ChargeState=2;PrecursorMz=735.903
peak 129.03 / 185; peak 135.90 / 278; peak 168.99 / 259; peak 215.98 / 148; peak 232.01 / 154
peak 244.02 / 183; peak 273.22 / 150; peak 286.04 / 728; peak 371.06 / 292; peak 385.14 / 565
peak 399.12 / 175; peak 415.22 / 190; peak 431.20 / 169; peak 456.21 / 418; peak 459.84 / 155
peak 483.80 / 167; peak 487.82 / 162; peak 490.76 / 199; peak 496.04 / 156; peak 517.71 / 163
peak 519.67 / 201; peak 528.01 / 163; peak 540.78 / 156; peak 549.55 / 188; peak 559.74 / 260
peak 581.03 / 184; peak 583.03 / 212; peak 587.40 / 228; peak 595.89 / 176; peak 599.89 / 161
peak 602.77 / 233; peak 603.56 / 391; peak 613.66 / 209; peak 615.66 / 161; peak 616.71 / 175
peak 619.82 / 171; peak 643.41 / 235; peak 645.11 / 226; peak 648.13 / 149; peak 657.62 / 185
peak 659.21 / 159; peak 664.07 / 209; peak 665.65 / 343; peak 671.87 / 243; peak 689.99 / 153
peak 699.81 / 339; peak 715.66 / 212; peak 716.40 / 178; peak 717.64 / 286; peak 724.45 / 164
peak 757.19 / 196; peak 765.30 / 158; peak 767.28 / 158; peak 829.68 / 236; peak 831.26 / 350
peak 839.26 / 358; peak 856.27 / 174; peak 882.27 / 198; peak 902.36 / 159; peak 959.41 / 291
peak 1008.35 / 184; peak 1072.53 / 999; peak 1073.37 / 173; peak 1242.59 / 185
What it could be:
#1 VEGILQDM[Oxidation]LAPIR (98%)
Modifications: oxidation on M8
Calculated monoisotopic mass: 1469.7912 Da
Matched intensity: 30%
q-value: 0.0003
Source protein: Tryptophan--tRNA ligase (trpS, Q0KEA6)
Neutral mass: 1469.791 Da
Marked peaks:
286.04,b3+
371.06,a4+
385.14,y3+
399.12,b4+
456.21,y4+
716.40,y6+
831.26,y7+
902.36,b8+
959.41,y8+
1072.53,y9+
1073.37,y9+ M+1
1242.59,y11+

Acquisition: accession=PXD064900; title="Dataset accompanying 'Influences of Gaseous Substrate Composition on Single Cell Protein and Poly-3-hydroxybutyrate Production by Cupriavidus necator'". The sample derives from Cupriavidus necator H16. Sample conditions: strain: H16 (ATCC 17699); material: cell pellet; medium: defined minimal medium DSM 55 modified. Digestion protease: trypsin. Acquisition instrument: Orbitrap Fusion Lumos. Fragments were measured at unit resolution, so match them within 0.5 m/z.